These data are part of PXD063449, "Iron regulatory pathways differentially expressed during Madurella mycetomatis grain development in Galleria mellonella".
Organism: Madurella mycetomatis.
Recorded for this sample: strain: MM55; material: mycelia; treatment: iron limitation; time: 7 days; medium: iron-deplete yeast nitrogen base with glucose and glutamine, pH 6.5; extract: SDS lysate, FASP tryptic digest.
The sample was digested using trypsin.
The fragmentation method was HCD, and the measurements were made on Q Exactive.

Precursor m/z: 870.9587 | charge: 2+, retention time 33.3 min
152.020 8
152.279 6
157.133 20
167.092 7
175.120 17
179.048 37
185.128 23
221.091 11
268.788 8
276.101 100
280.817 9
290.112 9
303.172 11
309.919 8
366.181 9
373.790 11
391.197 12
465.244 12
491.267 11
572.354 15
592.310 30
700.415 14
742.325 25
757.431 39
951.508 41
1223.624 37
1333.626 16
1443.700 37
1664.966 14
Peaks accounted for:
157.13,a2
175.12,y1
185.13,b2
221.09,internal GY
391.20,internal IGYG
572.35,y5
700.42,y6
757.43,y7
951.51,y9
1223.62,y12
1443.70,y14
Peptide call: ALIGYGSQGHGQGLNLR
Confidence: 0.99
Calculated mass: 1739.9067 Da; Precursor error: -2.2 ppm; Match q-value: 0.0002; Specificity: one end was not made by the enzyme; Order not shown by the fragments: A1-L2, G4-Y5, G6-Q8, G9-H10, G13-L16